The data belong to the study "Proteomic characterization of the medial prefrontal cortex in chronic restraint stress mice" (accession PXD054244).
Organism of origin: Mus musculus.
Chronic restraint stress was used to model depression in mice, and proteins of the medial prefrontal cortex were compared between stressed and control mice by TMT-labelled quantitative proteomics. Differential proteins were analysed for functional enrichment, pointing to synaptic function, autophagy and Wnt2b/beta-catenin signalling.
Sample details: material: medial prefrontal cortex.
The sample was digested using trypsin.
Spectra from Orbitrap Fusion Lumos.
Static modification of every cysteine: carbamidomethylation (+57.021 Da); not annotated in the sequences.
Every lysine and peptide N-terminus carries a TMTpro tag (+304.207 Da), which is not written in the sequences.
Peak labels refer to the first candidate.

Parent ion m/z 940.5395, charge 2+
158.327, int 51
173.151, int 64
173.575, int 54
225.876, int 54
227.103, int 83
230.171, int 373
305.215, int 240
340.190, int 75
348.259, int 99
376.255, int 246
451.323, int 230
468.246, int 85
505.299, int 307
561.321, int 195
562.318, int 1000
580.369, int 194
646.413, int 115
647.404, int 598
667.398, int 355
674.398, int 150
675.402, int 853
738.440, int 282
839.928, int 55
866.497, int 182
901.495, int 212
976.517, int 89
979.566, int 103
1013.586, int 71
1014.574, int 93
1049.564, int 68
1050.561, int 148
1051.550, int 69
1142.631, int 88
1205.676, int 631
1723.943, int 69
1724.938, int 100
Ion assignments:
m/z 227.103: PE internal
m/z 305.215: cleaved tag
m/z 340.190: IPE internal
m/z 348.259: a1
m/z 376.255: b1
m/z 451.323: y1
m/z 468.246: PELQ internal
m/z 505.299: b2
m/z 562.318: b3
m/z 580.369: y2
m/z 647.404: a4
m/z 667.398: y3
m/z 675.402: b4
m/z 738.440: y4
m/z 866.497: y5
m/z 901.495: b6
m/z 979.566: y6
m/z 1014.574: b7
m/z 1142.631: b8
m/z 1205.676: y8
Top candidate: AEGIPELQASEK
How sure: 0.99
PTMs: only the fixed ones
Chemical formula: C70[13C]14H140N16[15N]4O27
Precursor error: +5.1 ppm
Bonds covered: 10 of 11
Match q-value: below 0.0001
From protein: G protein-regulated inducer of neurite outgrowth 1 (Gprin1, Q3UNH4)
Residues: 531-542
Organism: Mus musculus
Precursor neutral mass: 1879.064 Da